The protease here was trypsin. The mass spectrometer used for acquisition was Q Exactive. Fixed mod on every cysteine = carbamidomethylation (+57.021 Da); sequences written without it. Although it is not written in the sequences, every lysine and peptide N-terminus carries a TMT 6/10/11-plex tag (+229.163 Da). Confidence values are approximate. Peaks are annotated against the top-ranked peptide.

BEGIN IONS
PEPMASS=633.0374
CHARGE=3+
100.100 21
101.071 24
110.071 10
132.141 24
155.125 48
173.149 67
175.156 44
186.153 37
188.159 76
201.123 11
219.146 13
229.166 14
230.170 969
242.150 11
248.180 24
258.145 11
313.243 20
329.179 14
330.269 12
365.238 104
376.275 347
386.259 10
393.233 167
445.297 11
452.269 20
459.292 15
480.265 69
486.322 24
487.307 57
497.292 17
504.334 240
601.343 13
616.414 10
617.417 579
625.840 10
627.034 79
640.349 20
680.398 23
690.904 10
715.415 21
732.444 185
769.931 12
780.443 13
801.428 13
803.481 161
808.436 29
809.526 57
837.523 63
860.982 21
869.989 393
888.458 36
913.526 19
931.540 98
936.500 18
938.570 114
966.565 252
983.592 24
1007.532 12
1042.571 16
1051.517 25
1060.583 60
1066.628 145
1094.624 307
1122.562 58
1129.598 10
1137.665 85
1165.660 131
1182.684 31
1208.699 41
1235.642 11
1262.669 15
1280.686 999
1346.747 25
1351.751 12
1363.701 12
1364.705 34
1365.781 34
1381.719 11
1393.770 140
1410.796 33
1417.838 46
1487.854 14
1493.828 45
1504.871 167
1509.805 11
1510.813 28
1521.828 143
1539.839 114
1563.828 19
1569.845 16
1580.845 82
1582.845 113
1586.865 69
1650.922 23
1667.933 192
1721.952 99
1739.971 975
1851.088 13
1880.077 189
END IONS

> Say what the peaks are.
y1 376.275, y2 504.334, y3 617.417, y4 732.444, y5 803.481, y6 931.540, y7 1060.583, y8 1417.838, y9 1504.871, b1 393.233, b2 480.265, b3 837.523, b4 966.565, b5 1094.624, b6 1165.660, b7 1280.686, b8 1393.770, b9 1521.828, y2-H2O 486.322, y2-NH3 487.307, y4-NH3 715.415, y6-H2O 913.526, y7-H2O 1042.571, y9-NH3 1487.854, b7-H2O 1262.669, a1 365.238, a2 452.269, a3 809.526, a4 938.570, a5 1066.628, a6 1137.665, a8 1365.781, a9 1493.828, p-H2O(3+) 627.034, int LQ 242.150, int SK 445.297, imm Q 101.071, tag ion 230.170

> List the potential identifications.
YSKEQADLQK [high]

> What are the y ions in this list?
y1, y2, y3, y4, y5, y6, y7, y8 and y9.

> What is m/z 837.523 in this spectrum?
Peak m/z 837.523 -> b3: the first 3 residues (YSK), charge 1+.

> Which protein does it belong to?
Peptide chain release factor 1 (prfA, P66018), residues 34 to 43.

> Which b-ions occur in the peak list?
b1, b2, b3, b4, b5, b6, b7, b8 and b9.